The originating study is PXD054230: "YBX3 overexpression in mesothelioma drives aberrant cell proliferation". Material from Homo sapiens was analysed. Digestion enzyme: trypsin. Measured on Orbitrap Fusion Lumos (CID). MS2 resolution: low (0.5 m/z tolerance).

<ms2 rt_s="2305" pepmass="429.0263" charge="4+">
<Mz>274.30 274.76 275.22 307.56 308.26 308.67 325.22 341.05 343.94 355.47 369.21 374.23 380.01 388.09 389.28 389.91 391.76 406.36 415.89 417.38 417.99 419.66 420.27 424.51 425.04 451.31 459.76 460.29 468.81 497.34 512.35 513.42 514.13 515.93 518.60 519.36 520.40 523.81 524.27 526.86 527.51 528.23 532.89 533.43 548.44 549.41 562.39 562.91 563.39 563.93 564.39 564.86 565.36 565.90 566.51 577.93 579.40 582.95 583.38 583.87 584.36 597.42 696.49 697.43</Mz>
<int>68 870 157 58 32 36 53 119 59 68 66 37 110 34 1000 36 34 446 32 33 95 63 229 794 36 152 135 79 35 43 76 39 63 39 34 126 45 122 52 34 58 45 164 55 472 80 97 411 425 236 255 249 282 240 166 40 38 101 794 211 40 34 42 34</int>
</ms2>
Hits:
- (+304.21)-K(+304.21)AAGGATPK(+304.21) (confidence 0.99)
Modifications: a TMTpro tag on the N-terminus, a TMTpro tag on K1 and a TMTpro tag on K9
Calculated monoisotopic mass: 1712.0766 Da
Precursor error: -0.3 ppm
Explained intensity: 46%
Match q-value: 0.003
Organism: Homo sapiens
Measured neutral mass: 1712.076 Da
Order not fixed by the main ion series: K1-A3, G5-A6
Peak identities: 389.28 (y5 2+), 274.76 (y2 2+), 424.51 (prec-H2O 4+), 583.38 (b7 2+), 548.44 (y2), 532.89 (b6 2+), 451.31 (y1), 459.76 (b4-H2O 2+), 523.81 (b6-H2O 2+), 417.99 (y6 2+), 549.41 (y2 M+1)